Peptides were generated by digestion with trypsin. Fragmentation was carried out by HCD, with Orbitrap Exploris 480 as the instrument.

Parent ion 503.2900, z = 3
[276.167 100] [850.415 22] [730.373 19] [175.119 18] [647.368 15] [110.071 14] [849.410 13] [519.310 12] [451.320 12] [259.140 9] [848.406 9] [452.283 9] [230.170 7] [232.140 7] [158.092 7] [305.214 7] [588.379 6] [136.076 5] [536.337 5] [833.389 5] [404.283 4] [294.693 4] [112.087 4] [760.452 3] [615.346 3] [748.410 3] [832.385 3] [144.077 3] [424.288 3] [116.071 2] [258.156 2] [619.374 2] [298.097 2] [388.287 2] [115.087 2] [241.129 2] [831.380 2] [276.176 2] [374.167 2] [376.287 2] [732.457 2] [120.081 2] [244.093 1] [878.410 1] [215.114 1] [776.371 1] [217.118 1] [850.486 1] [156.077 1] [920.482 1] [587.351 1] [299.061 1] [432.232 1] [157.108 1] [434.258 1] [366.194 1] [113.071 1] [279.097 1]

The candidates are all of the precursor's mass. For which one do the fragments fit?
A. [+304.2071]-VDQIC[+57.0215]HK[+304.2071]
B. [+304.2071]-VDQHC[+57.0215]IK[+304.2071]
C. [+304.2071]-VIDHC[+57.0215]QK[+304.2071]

Candidate A. Matches (b and y ions) = 9 for A, 4 for B and 2 for C.

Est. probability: 99%
Peak labels: 110.071: immonium H, 294.693: y2 2+, 305.214: tag ion, 366.194: y3-NH3 2+, 376.287: a1, 404.283: b1, 451.320: y1, 519.310: b2, 588.379: y2, 619.374: a3, 647.368: b3, 732.457: a4, 748.410: y3, 760.452: b4, 920.482: b5